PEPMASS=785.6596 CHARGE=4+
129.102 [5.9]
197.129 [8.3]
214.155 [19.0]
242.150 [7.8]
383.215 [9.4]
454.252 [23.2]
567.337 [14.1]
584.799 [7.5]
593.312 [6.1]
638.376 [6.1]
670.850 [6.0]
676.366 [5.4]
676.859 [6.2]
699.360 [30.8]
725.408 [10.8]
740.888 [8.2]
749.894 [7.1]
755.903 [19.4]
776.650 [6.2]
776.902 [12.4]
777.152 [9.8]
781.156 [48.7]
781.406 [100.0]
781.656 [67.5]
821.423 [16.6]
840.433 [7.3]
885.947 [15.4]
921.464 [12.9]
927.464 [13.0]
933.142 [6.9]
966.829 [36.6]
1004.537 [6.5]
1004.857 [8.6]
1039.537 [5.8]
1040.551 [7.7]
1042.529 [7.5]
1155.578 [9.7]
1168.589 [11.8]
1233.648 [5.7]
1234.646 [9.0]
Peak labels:
383.215 y3 +HAR
454.252 y4 +A
567.337 y5 +I
638.376 y6 +A
725.408 y7 +S
840.433 y8 +D
927.464 y9 +S
1040.551 y10 +L
1155.578 y11 +D
670.850 y13²⁺ +GK
699.360 y14²⁺ +G
755.903 y15²⁺ +L
821.423 y16²⁺ +M
885.947 y17²⁺ +E
921.464 y18²⁺ +A
1042.529 y20²⁺ +EL
933.142 y26³⁺
966.829 y27³⁺ +T
242.150 b2 +QL
593.312 b10²⁺
749.894 b13²⁺ +LAE
1039.537 b9-NH3
1168.589 b10-NH3
584.799 b10-NH3²⁺
676.366 b12-H2O²⁺
676.859 b12-NH3²⁺
740.888 b13-H2O²⁺
214.155 a2
781.156 p-H2O⁴⁺
781.406 p-NH3⁴⁺
781.656 p-NH3⁴⁺ isotope
Sequence: QLTTEERVVELAEMLGGKDLSDSAIAHAR
Estimated probability: 99%
Could also be: -
Theoretical neutral mass: 3138.5979 Da
Precursor error: +3.6 ppm
Matched intensity: 88%
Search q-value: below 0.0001
From protein: DNA repair protein RecN (Celly_3289, F0RF89)
Location: 518-546
Taxon: Cellulophaga lytica
Observed mass: 3138.609 Da
Order taken from the database: Q1-L2, T4-V9, G17-K18, H27-R29

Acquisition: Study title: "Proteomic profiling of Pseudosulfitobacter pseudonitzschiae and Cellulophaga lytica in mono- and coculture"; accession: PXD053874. Species listed for the study: Cellulophaga lytica and Pseudosulfitobacter pseudonitzschiae. Sample details: material: cells from agar colonies; medium: RMAR agar (1.2% agar). Proteolytic enzyme: trypsin. Fragmentation was carried out by HCD, with Orbitrap Exploris 480 as the instrument.